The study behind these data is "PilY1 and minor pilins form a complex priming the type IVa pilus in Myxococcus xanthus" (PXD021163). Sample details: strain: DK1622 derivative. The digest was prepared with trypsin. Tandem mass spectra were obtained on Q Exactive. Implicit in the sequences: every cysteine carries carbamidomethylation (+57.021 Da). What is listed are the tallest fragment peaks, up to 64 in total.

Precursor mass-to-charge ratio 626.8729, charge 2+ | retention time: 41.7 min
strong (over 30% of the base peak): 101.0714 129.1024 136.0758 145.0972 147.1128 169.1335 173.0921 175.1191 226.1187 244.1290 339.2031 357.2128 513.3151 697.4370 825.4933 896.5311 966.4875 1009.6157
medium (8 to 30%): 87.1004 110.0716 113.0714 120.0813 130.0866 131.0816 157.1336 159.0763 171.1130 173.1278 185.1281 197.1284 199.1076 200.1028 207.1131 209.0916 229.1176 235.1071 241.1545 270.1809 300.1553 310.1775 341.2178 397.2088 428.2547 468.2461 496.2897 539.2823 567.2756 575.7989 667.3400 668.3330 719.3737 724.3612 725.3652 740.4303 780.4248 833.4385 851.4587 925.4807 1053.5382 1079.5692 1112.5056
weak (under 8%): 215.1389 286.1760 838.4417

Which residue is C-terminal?
It is arginine (R).

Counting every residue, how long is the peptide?
Peptide length = 11 residues.

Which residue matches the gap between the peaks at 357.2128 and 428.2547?
Gap 71.0419: alanine (A), residue mass 71.0371.

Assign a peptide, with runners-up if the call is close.
DKLAQALPLQR (confidence 0.99)

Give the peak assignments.
175.1191 -> y_1 | 513.3151 -> y_4 | 697.4370 -> y_6 | 825.4933 -> y_7 | 896.5311 -> y_8 | 1009.6157 -> y_9 | 244.1290 -> b_2 | 357.2128 -> b_3 | 428.2547 -> b_4 | 740.4303 -> b_7 | 496.2897 -> y_4-NH3 | 226.1187 -> b_2-H2O | 339.2031 -> b_3-H2O | 539.2823 -> b_5-NH3 | 101.0714 -> immonium Q

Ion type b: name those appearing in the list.
b2, b3, b4 and b7.

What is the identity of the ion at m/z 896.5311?
m/z 896.5311 is labelled y_8, which refers to the last 8 residues (AQALPLQR), charge 1+.